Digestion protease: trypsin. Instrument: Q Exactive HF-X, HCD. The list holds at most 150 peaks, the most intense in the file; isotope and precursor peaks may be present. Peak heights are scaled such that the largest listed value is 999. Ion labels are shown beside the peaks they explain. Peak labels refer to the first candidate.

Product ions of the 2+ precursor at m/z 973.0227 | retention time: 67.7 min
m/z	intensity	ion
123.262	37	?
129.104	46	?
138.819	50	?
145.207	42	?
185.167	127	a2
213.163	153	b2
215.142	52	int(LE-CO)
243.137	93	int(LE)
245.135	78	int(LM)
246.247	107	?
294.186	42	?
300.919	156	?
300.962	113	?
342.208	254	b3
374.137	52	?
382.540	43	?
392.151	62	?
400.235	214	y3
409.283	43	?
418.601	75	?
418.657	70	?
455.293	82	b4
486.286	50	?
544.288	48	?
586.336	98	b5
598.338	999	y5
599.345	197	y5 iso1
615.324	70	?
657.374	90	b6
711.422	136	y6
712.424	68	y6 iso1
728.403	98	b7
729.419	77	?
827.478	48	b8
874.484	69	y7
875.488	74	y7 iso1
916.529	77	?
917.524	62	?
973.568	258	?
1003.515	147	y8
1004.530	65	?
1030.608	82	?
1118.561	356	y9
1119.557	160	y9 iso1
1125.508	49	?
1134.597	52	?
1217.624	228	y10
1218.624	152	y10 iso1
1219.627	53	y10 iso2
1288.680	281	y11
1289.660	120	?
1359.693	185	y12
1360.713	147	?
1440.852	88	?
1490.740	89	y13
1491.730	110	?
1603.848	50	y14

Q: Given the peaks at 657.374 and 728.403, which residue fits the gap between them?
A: Here the gap is 71.029, a match for alanine (A) with its residue mass of 71.037.

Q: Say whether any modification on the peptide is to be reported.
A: No, there is none to report.

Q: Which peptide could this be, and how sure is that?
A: VLELMAAVDEYIPTPQR, very high, 99%

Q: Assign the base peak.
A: m/z 598.338 is y5: the last 5 residues (PTPQR), charge 1+.

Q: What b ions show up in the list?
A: b2, b3, b4, b5, b6, b7 and b8.